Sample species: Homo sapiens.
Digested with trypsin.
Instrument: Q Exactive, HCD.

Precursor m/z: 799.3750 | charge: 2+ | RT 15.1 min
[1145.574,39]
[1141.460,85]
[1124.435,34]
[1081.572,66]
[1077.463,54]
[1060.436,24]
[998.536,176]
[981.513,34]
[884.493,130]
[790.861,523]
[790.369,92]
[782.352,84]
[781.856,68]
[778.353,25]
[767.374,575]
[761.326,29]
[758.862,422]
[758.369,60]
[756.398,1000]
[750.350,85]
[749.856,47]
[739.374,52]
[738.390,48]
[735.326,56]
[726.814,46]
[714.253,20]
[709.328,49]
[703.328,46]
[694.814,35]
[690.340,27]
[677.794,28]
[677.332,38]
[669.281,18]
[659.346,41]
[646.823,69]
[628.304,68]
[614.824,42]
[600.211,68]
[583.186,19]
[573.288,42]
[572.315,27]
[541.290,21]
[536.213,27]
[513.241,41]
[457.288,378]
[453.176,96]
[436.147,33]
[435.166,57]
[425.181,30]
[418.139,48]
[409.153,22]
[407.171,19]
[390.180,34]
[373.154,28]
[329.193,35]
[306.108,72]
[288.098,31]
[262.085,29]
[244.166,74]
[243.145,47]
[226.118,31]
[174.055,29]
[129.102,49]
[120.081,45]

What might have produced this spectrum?
1. W(diox)SFM(ox)NKPSDGRPK: 0.90

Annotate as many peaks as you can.
F immonium at 120.081, y1-18 at 129.102, internal-NK at 243.145, y2 at 244.166, internal-M(ox)N at 262.085, b2-18 at 288.098, b2 at 306.108, internal-M(ox)NK at 390.180, internal-FM(ox)N at 409.153, a3 at 425.181, b3-18 at 435.166, b3 at 453.176, y4 at 457.288, internal-PSDGR at 513.241, b4-64 at 536.213, y10-64^2+ at 541.290, y5 at 572.315, y10^2+ at 573.288, b4 at 600.211, y11-64^2+ at 614.824, y11^2+ at 646.823, y6 at 659.346, b11-17^2+ at 669.281, b11^2+ at 677.794, y12^2+ at 690.340, b5 at 714.253, y7-18 at 738.390, y7-17 at 739.374, y7 at 756.398, parent-64^2+ at 767.374, b6-64 at 778.353, parent-18^2+ at 790.369, parent-17^2+ at 790.861, y8 at 884.493, y9-17 at 981.513, y9 at 998.536, b9-64 at 1077.463, y10-64 at 1081.572, b9-17 at 1124.435, b9 at 1141.460, y10 at 1145.574

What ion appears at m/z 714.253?
At m/z 714.253: b5, corresponding to the first 5 residues (WSFMN), charge 1+.

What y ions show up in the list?
y2, y4, y5, y6, y7, y8, y9, y10, y11 and y12.